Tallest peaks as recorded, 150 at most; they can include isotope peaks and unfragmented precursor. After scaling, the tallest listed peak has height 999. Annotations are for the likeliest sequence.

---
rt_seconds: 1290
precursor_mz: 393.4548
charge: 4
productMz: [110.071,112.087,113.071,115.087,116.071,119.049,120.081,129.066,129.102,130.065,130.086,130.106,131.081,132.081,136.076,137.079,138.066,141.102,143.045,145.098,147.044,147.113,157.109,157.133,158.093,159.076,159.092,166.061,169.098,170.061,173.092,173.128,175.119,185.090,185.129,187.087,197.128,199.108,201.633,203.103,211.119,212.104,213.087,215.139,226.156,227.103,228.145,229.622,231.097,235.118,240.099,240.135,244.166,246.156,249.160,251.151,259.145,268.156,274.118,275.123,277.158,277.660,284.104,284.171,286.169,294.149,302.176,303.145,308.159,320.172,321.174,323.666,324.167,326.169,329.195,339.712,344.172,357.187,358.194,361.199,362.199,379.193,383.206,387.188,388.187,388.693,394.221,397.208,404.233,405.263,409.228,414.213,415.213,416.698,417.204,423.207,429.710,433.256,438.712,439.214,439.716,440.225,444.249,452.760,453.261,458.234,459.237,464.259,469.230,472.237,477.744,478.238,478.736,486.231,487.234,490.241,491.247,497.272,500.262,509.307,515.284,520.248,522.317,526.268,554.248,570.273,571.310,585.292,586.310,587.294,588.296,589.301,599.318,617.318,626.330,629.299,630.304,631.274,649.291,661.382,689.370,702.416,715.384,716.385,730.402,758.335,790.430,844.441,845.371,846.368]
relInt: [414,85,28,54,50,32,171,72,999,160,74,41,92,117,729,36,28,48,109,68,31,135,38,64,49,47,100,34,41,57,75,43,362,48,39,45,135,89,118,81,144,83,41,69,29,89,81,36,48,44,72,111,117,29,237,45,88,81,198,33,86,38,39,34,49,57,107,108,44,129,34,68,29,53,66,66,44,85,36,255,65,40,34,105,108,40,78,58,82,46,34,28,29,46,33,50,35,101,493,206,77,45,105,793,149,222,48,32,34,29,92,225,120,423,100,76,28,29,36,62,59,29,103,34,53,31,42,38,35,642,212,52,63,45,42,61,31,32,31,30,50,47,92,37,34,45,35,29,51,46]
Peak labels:
y1 +R	175.119
y2 +W	361.199
y3 +E	490.241
y4 +P	587.294
y4^2	294.149
y5 +K	715.384
b2 +AR	228.145
b3 +E	357.187
b4 +E	486.231
b5 +L	599.318
y1-H2O	157.109
y1-NH3	158.093
y2-NH3	344.172
y4-NH3	570.273
y7-H2O^2	477.744
y7-NH3^2	478.238
b2-NH3	211.119
a3	329.195
a4	458.234
imm(R-NH3)	112.087
imm(W)	159.092
b3 iso1	358.194
y2 iso1	362.199
a4 iso1	459.237
y7-NH3^2 iso1	478.736
b4 iso1	487.234
y3 iso1	491.247
y4 iso1	588.296
y4 iso2	589.301
y5 iso1	716.385
Top hit: AREELQEKPEWR, near certain, 99%
Modified residues: none | Formula: C68H107N21O22 | Bond coverage: 9 of 11 | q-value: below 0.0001 | From protein: Alpha-tocopherol transfer protein-like (TTPAL, Q9BTX7) | Location: 43-54 | Residues whose order the peaks leave open: A1-R2, Q6-E7

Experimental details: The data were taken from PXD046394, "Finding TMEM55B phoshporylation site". The sample comes from Homo sapiens. Sample conditions: strain: U2OS; material: cells; genotype: TMEM55B wild type-GFP expression (adenovirus); treatment: sodium arsenite; dose: 300 µM; time: 2 h; extract: GFP pull-down, gel band, chymotrypsin digest. MS/MS on Orbitrap Fusion Lumos, fragmentation by HCD.